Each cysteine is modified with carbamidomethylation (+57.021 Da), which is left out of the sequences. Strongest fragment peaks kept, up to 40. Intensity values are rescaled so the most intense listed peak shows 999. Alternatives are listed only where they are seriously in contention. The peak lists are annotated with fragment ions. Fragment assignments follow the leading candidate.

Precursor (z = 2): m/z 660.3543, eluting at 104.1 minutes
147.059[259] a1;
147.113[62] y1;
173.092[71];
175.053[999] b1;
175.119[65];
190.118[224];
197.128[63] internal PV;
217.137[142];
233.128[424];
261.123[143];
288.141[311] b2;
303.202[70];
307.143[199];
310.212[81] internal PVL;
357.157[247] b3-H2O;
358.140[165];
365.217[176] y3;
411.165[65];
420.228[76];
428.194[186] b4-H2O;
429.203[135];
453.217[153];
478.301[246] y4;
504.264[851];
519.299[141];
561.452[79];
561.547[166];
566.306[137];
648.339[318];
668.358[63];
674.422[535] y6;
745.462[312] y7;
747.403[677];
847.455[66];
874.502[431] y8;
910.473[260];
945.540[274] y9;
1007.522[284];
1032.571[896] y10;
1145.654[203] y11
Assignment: [Carbamyl]-MISAEAPVLFAK (very strong, 99%)
PTMs: carbamylation on the N-terminus
Elemental formula: C60H98N14O17S
Error: -1.1 ppm
Bond coverage: 9 of 11
Source protein: Nuclear transcription factor Y subunit gamma (NFYC, Q13952)
Protein positions: 60-71
Organism: Homo sapiens
Residues the ladder does not order: P7-V8, F10-A11

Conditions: Biological source: Homo sapiens. Urea lysis, TCEP/iodoacetamide, Lys-C then trypsin digestion, C18 desalting, hSAX fractionation pooled into 4 fractions; nanoLC C18 50 cm, 220 min gradient, Q Exactive Top10 HCD, label-free quantification. The protein sample was treated with trypsin for digestion. Fragmentation technique: HCD.